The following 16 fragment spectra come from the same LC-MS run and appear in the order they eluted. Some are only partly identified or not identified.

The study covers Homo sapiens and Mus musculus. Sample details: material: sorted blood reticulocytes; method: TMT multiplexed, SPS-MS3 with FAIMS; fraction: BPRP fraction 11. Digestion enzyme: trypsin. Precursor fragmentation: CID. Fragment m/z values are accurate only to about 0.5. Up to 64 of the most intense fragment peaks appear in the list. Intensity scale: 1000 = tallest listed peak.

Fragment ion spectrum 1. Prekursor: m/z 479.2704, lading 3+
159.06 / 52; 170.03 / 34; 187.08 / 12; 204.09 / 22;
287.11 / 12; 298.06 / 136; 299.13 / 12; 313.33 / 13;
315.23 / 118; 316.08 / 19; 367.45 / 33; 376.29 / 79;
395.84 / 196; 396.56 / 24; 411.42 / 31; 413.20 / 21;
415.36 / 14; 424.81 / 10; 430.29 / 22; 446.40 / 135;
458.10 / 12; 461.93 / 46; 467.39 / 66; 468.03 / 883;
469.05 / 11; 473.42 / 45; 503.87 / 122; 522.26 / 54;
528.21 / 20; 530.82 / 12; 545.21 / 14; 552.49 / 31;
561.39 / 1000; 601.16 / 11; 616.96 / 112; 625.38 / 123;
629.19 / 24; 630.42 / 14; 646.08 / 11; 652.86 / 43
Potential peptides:
1. WQDDTGK[+229.1629]K[+229.1629] (99%)
What each peak is: y1 (376.29); y2(2+) (367.45); y3(2+) (395.84); y4(2+) (446.40); y5(2+) (503.87); y6(2+) (561.39); y7(2+) (625.38); b2 (315.23); b3 (430.29); y6-H2O(2+) (552.49); b3-NH3 (413.20); y4(3+) or b2-NH3 (298.06); p-H2O(3+) (473.42)

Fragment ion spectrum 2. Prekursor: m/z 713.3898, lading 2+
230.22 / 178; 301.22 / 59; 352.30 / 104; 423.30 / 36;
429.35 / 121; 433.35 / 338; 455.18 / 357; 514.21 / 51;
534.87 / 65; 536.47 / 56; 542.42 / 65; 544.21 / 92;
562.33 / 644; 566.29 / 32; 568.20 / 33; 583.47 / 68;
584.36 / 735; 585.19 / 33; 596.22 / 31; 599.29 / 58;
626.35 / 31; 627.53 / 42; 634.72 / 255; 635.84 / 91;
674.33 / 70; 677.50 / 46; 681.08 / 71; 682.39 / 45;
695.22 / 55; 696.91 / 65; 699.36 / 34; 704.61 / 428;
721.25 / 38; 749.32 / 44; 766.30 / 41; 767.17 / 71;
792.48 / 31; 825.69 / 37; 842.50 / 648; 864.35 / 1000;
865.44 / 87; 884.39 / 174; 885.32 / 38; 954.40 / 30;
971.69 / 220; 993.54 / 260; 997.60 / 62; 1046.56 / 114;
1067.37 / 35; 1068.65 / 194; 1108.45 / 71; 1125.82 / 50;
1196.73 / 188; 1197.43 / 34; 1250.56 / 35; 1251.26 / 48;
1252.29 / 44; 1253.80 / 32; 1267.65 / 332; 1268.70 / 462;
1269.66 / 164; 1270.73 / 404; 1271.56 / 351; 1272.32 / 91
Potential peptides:
1. [+229.1629]-AQLGQDEGK[+229.1629] and a sodium ion in place of a proton (+21.982 Da), position not fixed by the fragments (90%)
What each peak is: y2 (433.35); y3 (562.33); y4 (699.36); y6 (884.39); y7 (997.60); b1 (301.22); b2 (429.35); b3 (542.42); b4 (599.29); b6 (864.35); b7 (993.54); y4-NH3 (682.39); p-H2O(2+) (704.61); b6+i (865.44); y6+i (885.32)

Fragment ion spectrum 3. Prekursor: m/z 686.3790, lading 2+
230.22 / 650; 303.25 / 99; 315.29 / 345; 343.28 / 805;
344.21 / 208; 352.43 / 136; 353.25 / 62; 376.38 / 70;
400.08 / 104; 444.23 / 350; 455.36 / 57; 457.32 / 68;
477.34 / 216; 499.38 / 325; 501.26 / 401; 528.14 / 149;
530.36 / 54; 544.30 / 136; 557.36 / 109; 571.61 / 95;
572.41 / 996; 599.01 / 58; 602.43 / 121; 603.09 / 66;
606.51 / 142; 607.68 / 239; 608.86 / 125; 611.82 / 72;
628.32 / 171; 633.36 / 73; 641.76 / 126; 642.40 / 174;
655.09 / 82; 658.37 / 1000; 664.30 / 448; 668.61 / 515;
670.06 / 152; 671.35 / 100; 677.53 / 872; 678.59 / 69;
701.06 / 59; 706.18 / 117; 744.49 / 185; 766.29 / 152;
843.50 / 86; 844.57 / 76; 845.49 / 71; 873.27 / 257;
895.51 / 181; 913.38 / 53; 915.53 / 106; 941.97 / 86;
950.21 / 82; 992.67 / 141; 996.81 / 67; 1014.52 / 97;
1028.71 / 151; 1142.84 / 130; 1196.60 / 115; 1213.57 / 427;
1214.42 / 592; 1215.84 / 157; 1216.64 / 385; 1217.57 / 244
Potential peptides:
1. [+229.1629]-NLASEETK[+229.1629] and a sodium ion in place of a proton (+21.982 Da), position not fixed by the fragments (40%)
What each peak is: y1 (376.38); y2 (477.34); y3 (628.32); y6 (915.53); y7 (1028.71); b1 (344.21); b2 (457.32); b5 (744.49); b6 (895.51); p-H2O(2+) (677.53)

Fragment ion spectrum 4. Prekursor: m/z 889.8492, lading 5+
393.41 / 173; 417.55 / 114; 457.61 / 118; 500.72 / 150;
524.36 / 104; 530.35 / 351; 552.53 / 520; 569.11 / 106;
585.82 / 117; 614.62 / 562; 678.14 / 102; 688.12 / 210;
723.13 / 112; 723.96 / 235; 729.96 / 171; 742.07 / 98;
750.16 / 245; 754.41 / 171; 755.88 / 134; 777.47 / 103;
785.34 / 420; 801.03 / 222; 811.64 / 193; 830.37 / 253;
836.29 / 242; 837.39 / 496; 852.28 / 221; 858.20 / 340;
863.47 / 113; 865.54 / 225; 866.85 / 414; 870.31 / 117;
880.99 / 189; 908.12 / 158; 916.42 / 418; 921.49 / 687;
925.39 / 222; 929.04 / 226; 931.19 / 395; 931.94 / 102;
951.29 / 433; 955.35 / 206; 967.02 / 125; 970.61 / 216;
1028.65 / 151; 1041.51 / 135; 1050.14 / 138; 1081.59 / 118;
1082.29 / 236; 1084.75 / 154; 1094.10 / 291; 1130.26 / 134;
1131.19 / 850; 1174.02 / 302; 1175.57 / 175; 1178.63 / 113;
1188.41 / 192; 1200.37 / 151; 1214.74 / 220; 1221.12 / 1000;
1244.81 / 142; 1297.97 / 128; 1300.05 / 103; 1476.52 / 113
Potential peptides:
1. [+229.1629]-AK[+229.1629]PAAQSEEETATSPAASPTPQSAERS[+79.9663]PSQEPSAPGK[+229.1629] (45%)
2. [+229.1629]-AK[+229.1629]PAAQSEEETATSPAASPTPQSAERSPS[+79.9663]QEPSAPGK[+229.1629] (15%)
3. [+229.1629]-AK[+229.1629]PAAQSEEETATSPAASPTPQS[+79.9663]AERSPSQEPSAPGK[+229.1629] (10%)
4. [+229.1629]-AK[+229.1629]PAAQSEEETATS[+79.9663]PAASPTPQSAERSPSQEPSAPGK[+229.1629] (10%)
Too few site-determining ions to place the modification firmly.
What each peak is, assuming the first: y3 (530.35); y6 (785.34); y6(2+) (393.41); y18(2+) (1082.29); y20(2+) (1174.02); b17(2+) (1050.14); b31(3+) (1221.12); b11(2+) or y21-H2O(3+) (801.03); b18-H2O(2+) or a7 (1084.75); y23-H3PO4(2+) or y22(2+) (1244.81)

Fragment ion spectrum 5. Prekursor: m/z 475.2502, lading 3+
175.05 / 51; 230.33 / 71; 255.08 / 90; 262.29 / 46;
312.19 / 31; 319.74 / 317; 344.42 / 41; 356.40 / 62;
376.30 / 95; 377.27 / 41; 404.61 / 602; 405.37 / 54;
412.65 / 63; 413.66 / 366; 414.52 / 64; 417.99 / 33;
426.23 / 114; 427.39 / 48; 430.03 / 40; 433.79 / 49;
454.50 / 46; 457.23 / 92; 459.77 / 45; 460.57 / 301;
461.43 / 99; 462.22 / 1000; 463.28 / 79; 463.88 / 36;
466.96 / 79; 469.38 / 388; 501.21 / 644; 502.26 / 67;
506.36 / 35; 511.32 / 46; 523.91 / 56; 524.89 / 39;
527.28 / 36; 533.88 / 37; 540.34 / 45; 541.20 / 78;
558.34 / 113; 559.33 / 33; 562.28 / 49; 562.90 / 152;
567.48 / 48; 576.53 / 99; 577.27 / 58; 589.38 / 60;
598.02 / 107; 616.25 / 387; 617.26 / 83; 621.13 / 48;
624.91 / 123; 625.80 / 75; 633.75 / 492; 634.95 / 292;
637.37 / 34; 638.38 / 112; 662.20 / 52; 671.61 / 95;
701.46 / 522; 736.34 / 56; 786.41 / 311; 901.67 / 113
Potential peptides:
1. [+229.1629]-NITLDDASAPR with a sodium ion in place of a proton (+21.982 Da); the site is not settled (90%)
What each peak is: y1 (175.05); y5 (501.21); y6 (638.38); y6(2+) (319.74); y8(2+) (433.79); b2 (457.23); b3 (558.34); b5 (786.41); b6(2+) (462.22); y2-NH3 (255.08); b3-H2O (540.34); b10-H2O(2+) (616.25); p-H2O(3+) (469.38); y5+i (502.26); b3+i (559.33)

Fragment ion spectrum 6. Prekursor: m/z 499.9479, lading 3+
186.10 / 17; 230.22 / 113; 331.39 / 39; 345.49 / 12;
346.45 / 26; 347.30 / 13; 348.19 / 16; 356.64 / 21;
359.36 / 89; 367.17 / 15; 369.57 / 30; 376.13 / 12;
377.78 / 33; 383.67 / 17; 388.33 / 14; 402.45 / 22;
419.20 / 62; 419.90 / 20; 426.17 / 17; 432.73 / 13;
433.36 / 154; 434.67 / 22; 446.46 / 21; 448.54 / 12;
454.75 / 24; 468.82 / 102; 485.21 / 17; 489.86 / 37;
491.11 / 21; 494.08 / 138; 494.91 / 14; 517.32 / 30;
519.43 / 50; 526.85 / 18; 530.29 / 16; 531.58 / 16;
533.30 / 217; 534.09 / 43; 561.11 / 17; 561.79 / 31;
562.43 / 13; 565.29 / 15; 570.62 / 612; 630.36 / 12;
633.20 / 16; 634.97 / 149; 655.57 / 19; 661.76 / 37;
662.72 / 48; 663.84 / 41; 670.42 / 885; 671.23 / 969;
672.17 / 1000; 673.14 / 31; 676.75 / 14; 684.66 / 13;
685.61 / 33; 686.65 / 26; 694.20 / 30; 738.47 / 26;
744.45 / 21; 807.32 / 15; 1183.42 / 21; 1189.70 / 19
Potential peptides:
1. [+229.1629]-ESAINVAEGK[+229.1629] with a sodium ion in place of a proton (+21.982 Da) (unlocalised) (90%)
What each peak is: y2 (433.36); y5(2+) (377.78); y6(2+) (434.67); y9(2+) (570.62); b2 (446.46); b3 (517.32); b5 (744.45); b8(2+) (533.30); a1 (331.39); b1 or y1-NH3 (359.36); p-H2O(3+) (494.08)

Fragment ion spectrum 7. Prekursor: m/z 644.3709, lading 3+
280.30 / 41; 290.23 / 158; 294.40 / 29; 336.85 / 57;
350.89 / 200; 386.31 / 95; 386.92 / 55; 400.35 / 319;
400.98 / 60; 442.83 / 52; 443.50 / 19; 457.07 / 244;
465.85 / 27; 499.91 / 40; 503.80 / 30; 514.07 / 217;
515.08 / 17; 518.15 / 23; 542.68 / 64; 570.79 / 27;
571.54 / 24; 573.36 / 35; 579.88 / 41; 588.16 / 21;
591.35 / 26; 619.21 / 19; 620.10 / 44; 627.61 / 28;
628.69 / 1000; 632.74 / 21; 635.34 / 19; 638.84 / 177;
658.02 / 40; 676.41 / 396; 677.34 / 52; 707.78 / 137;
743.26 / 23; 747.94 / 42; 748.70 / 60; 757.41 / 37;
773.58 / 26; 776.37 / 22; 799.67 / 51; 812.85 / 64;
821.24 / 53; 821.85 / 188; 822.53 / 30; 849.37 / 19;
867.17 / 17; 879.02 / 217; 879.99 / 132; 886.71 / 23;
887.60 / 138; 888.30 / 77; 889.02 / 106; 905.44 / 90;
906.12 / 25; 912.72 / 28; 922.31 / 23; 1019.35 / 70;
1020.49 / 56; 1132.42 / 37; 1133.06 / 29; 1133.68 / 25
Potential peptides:
1. [+229.1629]-K[+229.1629]LVINGGN[+0.9840]GTVEDR (98%)
What each peak is: y2 (290.23); y6 (676.41); y9 (905.44); y10 (1019.35); b2(2+) (350.89); b3 (799.67); b3(2+) (400.35); b4 (912.72); b4(2+) (457.07); b5(2+) (514.07); b8(2+) (628.69); b10(2+) (707.78); b12(2+) (821.85); b13(2+) (879.02); p-H2O(3+) (638.84); y6+i (677.34); y10+i (1020.49)

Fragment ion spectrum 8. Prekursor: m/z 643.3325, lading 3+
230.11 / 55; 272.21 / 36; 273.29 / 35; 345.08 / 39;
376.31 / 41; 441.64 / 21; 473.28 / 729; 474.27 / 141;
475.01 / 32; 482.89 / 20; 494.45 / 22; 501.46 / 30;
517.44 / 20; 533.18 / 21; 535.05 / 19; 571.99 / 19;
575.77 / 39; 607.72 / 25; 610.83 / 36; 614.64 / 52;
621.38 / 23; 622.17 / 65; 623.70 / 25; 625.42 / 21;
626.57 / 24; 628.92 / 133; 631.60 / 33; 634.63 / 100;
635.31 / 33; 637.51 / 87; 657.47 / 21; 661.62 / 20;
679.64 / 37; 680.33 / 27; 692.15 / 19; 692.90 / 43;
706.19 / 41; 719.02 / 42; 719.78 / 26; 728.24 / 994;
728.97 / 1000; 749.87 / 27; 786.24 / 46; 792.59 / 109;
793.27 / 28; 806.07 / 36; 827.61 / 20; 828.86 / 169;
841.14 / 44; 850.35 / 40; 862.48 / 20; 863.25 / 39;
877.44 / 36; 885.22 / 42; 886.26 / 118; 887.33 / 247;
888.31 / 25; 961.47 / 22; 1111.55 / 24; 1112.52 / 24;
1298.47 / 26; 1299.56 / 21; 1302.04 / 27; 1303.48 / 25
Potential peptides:
1. [+229.1629]-DSTQPGMTTGLDPK[+229.1629], carrying a sodium ion in place of a proton (+21.982 Da) at an undetermined site (90%)
What each peak is: y1 (376.31); y2 (473.28); y10(2+) (634.63); y13(2+) (792.59); b1 (345.08); b3 (533.18); b12(2+) (728.24); p-H2O(3+) (637.51); y2+i (474.27)

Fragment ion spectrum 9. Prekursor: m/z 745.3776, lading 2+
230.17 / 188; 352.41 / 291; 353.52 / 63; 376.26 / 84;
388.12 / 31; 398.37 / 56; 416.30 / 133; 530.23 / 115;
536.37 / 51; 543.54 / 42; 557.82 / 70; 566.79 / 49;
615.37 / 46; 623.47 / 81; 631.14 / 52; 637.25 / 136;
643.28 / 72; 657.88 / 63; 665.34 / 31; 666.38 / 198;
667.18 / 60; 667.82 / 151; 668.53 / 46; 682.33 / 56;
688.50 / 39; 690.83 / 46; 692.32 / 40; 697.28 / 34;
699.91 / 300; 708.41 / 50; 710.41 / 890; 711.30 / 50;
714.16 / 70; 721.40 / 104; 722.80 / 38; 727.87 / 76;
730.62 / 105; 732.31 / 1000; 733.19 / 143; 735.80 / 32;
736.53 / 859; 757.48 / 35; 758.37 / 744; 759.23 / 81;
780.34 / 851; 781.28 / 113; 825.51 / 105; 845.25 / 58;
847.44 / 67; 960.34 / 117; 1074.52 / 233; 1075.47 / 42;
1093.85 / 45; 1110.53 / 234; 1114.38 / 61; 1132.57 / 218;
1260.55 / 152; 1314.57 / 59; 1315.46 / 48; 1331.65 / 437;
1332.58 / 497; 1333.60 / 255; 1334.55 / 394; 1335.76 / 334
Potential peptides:
1. [+229.1629]-WNIDSSC[+57.0215]K[+229.1629], carrying a sodium ion in place of a proton (+21.982 Da) at an undetermined site (90%)
What each peak is: y1 (376.26); y2 (536.37); y3 (623.47); y4 (710.41); y5 (847.44); y6 (960.34); y7 (1074.52); b1 (416.30); b2 (530.23); b3 (643.28); b4 (780.34); b7 (1114.38); y4-H2O (692.32); a1 (388.12); a3 (615.37); p-H2O(2+) (736.53); y4+i (711.30); b4+i (781.28); y7+i (1075.47)

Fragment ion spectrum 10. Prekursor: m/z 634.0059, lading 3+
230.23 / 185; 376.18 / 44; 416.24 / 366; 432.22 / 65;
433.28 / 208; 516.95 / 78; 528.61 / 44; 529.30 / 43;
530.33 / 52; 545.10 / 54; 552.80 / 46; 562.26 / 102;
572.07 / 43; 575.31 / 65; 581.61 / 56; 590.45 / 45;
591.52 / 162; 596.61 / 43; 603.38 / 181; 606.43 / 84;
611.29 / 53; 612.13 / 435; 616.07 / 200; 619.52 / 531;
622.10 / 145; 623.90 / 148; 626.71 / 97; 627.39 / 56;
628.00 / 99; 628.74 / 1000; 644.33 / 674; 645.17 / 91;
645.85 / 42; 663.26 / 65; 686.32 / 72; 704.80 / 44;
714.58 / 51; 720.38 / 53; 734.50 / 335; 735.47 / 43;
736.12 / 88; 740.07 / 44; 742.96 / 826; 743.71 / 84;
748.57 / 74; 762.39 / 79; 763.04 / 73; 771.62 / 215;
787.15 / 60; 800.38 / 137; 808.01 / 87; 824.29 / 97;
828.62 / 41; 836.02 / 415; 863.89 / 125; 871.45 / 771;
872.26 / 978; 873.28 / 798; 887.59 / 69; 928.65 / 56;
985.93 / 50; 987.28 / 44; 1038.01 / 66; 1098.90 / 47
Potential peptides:
1. [+229.1629]-ADIDLASGSSAVEGK[+229.1629], carrying a sodium ion in place of a proton (+21.982 Da) at an undetermined site (90%)
What each peak is: y1 (376.18); y2 (433.28); y7 (928.65); y11(2+) (628.74); y12(2+) (686.32); y13(2+) (742.96); b2 (416.24); b3 (529.30); b4 (644.33); b6 (828.62); b9(2+) (530.33); b13(2+) (734.50); b14(2+) (763.04); y6-NH3 (824.29); y14(2+) or a6 (800.38); p-H2O(3+) (628.00); b4+i (645.17)

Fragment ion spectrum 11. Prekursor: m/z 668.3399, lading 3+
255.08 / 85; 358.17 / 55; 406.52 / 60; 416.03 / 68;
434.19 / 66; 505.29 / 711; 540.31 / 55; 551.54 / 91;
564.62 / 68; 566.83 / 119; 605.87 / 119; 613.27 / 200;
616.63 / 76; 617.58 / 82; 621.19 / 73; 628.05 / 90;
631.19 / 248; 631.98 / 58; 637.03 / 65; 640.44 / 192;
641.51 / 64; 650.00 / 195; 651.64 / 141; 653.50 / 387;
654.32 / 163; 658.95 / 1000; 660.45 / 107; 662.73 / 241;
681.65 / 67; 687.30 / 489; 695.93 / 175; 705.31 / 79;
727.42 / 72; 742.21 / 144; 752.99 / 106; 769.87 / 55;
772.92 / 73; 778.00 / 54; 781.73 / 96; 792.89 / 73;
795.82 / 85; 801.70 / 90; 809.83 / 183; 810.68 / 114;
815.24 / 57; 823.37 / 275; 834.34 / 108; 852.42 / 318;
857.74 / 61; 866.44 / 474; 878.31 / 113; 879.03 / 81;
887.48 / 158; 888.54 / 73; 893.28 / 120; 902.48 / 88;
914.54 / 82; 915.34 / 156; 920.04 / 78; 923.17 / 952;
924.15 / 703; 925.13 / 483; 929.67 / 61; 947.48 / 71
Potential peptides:
1. [+229.1629]-QTVEFLYEENGGIPR with a sodium ion in place of a proton (+21.982 Da) (unlocalised) (90%)
What each peak is: y6 (613.27); y7 (742.21); y8 (893.28); y11(2+) (658.95); y14(2+) (823.37); b1 (358.17); b4 (687.30); b5 (834.34); b6 (947.48); b8(2+) (631.19); b9(2+) (695.93); b10(2+) (752.99); b11(2+) (781.73); b12(2+) (809.83); b13(2+) (866.44); b14(2+) (915.34); y2-NH3 (255.08); b3-H2O (540.31)

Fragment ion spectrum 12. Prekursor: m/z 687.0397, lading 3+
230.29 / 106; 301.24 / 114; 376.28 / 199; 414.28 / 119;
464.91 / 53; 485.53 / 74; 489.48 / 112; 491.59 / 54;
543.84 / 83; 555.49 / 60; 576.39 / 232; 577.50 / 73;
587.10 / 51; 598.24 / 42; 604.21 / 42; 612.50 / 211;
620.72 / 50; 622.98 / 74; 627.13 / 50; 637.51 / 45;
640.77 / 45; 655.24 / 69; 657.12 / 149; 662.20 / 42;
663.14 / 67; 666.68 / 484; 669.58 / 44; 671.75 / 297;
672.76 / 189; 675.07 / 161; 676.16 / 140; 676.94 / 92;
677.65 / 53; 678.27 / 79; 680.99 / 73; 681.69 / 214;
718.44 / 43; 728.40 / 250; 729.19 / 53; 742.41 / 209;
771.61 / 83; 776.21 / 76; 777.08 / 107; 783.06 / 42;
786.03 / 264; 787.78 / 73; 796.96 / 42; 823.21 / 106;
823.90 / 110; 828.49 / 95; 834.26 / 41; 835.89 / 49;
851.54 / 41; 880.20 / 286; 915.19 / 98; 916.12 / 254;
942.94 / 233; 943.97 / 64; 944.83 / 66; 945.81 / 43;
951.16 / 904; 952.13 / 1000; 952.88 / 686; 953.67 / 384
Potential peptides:
1. [+229.1629]-AIANEC[+57.0215]QANFISIK[+229.1629], carrying a sodium ion in place of a proton (+21.982 Da) at an undetermined site (90%)
What each peak is: y1 (376.28); y2 (489.48); y3 (576.39); y12(2+) (823.90); y13(2+) (880.20); b1 (301.24); b2 (414.28); b9(2+) (612.50); b11(2+) (742.41); b12(2+) (786.03); b12-H2O(2+) (777.08); y3+i (577.50)

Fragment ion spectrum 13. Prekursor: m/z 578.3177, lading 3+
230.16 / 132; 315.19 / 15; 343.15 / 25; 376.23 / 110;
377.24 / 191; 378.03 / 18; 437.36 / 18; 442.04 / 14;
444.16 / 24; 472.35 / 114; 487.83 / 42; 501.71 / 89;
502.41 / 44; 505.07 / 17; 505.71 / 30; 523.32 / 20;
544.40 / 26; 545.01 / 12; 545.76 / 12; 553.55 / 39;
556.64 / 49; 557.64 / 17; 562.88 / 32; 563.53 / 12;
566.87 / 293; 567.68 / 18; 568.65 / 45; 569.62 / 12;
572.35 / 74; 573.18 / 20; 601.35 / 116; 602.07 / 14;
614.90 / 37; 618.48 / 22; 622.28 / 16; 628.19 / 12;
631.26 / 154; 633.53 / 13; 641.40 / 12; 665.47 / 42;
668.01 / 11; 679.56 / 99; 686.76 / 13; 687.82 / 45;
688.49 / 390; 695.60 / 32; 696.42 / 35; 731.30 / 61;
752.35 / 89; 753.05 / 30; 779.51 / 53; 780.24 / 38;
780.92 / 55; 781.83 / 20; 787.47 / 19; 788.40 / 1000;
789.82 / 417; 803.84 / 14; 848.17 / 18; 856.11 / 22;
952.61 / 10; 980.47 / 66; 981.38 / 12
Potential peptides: no reliable match

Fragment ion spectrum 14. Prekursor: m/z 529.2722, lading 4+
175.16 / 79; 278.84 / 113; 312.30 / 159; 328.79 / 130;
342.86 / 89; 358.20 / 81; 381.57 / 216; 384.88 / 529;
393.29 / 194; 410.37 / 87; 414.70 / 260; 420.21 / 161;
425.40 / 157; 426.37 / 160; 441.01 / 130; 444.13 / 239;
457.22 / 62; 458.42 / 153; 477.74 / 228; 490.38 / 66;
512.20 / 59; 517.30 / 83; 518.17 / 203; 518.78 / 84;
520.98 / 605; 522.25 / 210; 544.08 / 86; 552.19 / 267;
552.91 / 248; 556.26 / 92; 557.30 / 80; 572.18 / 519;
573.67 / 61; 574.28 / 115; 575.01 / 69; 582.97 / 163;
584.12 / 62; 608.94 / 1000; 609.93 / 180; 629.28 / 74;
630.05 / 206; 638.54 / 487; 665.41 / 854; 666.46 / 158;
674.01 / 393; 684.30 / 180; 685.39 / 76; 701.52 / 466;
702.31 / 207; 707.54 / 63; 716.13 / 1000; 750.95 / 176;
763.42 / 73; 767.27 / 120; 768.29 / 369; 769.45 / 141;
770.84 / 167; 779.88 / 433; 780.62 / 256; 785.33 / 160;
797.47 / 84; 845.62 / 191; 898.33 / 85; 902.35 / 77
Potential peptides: none found

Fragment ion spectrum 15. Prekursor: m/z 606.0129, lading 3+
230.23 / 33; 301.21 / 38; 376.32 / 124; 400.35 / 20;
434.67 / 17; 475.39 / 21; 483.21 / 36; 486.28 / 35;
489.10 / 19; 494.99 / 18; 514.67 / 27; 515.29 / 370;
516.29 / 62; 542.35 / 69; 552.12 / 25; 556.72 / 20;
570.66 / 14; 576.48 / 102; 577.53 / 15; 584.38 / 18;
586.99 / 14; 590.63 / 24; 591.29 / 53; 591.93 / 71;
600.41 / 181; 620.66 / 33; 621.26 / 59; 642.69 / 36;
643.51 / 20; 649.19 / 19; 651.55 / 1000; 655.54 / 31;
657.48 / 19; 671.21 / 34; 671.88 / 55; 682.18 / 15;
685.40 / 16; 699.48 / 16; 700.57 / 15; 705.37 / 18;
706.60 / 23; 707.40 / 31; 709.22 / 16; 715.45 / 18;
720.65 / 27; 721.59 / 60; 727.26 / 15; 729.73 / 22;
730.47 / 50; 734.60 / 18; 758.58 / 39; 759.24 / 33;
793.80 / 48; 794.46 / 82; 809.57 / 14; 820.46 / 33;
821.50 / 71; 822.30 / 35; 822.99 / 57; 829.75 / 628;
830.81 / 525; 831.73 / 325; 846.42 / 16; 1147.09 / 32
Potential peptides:
1. [+229.1629]-AVDSLLNFETVK[+229.1629], carrying a sodium ion in place of a proton (+21.982 Da) at an undetermined site (90%)
What each peak is: y1 (376.32); y2 (475.39); y3 (576.48); y9(2+) (651.55); y11(2+) (758.58); b1 (301.21); b2 (400.35); b3 (515.29); p-H2O(3+) (600.41); b3+i (516.29); y3+i (577.53)

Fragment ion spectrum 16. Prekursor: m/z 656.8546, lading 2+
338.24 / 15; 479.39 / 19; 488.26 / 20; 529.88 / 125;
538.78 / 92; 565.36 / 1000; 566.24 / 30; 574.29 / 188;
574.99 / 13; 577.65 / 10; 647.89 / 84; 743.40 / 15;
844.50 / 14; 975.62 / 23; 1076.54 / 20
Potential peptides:
1. [+229.1629]-TAVLETMTAF (90%)
What each peak is: y3 (338.24); b5 (743.40); b6 (844.50); b7 (975.62); b8 (1076.54); p-H2O(2+) (647.89)